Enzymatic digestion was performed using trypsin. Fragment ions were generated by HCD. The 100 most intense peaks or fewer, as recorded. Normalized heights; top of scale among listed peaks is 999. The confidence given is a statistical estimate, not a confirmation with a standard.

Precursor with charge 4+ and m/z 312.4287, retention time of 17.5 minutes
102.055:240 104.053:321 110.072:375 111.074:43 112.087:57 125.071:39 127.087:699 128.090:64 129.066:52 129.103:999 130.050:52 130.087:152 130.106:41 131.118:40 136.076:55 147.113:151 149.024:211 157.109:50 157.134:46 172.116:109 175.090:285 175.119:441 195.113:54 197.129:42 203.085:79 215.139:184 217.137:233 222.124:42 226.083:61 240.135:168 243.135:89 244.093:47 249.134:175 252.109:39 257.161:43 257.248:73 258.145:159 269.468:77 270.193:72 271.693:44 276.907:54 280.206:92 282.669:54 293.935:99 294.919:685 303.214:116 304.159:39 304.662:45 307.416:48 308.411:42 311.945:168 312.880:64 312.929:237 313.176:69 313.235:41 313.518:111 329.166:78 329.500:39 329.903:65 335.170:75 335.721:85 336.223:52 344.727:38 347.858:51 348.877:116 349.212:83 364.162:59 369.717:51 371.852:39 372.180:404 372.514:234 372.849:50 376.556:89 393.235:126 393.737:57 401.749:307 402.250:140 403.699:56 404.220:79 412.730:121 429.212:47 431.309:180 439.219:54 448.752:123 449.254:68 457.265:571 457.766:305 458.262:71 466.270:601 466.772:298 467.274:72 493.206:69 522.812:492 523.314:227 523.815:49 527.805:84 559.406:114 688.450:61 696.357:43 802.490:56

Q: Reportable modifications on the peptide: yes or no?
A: No modifications to list.

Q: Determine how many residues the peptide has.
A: Residue count: 10.

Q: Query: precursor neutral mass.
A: 1245.686 Da. Working: subtract the proton mass 1.00728 from the m/z, then multiply by 4.

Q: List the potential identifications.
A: AMLENEKKKR
Certainty: very high
Also possible: -

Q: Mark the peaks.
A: 102.06 = imm. E | 104.05 = imm. M | 112.09 = imm. R-NH3 | 157.11 = y1-H2O | 175.09 = a2 | 175.12 = y1 | 203.09 = b2 | 271.69 = y4-NH3++ | 280.21 = y4++ | 303.21 = y2 | 335.72 = y5-H2O++ | 336.22 = y5-H2O++ isotope | 344.73 = y5++ | 348.88 = y8+++ | 349.21 = y8+++ isotope | 393.24 = y6-NH3++ | 393.74 = y6-NH3++ isotope | 401.75 = y6++ | 402.25 = y6++ isotope | 431.31 = y3 | 457.27 = y7-H2O++ | 457.77 = y7-H2O++ isotope | 466.27 = y7++ | 466.77 = y7++ isotope | 467.27 = y7++ 2nd isotope | 522.81 = y8++ | 523.31 = y8++ isotope | 523.82 = y8++ 2nd isotope | 559.41 = y4 | 688.45 = y5 | 802.49 = y6

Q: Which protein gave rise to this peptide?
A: Moesin (MSN, P26038), residues 321 to 330.

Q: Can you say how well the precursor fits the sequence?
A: The calculated m/z is 312.4289, so the error is -0.5 ppm.